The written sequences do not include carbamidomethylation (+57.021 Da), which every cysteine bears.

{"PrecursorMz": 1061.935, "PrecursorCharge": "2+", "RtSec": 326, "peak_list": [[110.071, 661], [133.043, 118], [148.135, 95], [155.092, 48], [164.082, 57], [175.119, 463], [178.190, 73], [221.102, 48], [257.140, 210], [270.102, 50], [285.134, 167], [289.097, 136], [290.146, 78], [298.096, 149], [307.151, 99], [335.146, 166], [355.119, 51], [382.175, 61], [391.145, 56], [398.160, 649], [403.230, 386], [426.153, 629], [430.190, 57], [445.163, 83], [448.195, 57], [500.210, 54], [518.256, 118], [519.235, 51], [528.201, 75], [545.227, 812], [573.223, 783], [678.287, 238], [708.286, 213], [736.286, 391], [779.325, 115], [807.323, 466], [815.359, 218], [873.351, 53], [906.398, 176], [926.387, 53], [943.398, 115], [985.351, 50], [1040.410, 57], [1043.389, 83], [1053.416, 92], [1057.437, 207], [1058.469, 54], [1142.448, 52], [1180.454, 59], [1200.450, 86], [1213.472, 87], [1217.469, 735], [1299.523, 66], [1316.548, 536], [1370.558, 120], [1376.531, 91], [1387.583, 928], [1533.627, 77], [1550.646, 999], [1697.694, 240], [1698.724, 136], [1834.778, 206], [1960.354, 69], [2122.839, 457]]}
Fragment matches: y(1) +R (175.119) | y(2) +D (290.146) | y(3) +I (403.230) | y(4) +D (518.256) | y(5) +C (678.287) | y(7) +QH (943.398) | y(8) +N (1057.437) | y(9) +C (1217.469) | y(10) +V (1316.548) | y(11) +A (1387.583) | y(12) +Y (1550.646) | y(14) +HF (1834.778) | b(3) +AGC (289.097) | b(4) +H (426.153) | b(5) +F (573.223) | b(6) +Y (736.286) | b(7) +A (807.323) | b(8) +V (906.398) | b(10) +CN (1180.454) | y(7)-NH3 (926.387) | y(8)-NH3 (1040.410) | y(9)-NH3 (1200.450) | y(10)-NH3 (1299.523) | y(11)-NH3 (1370.558) | y(12)-NH3 (1533.627) | a(4) (398.160) | a(5) (545.227) | a(7) (779.325) | prec-NH3++ (1053.416) | internal HF-CO (257.140) | internal CH-CO (270.102) | internal HF (285.134) | internal CH (298.096) | internal GCH (355.119) | internal FYA (382.175) | internal CHF (445.163) | internal HFY (448.195) | internal HFYA (519.235) | H immonium (110.071) | C(cam) immonium (133.043)
Best candidate: AGCHFYAVCNQHCDIDR (99%)
PTMs: only the fixed ones
Formula: C87H127N29O28S3
Calculated monoisotopic mass: 2121.8567 Da
Matched intensity: 81%
Measured neutral mass: 2121.855 Da
Stretches of unproven order: A1-C3, Q11-H12

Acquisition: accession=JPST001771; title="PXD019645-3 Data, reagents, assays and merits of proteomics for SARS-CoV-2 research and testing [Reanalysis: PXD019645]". The sample: material: cells. Protein digestion was performed with trypsin. Instrument = Orbitrap Fusion Lumos.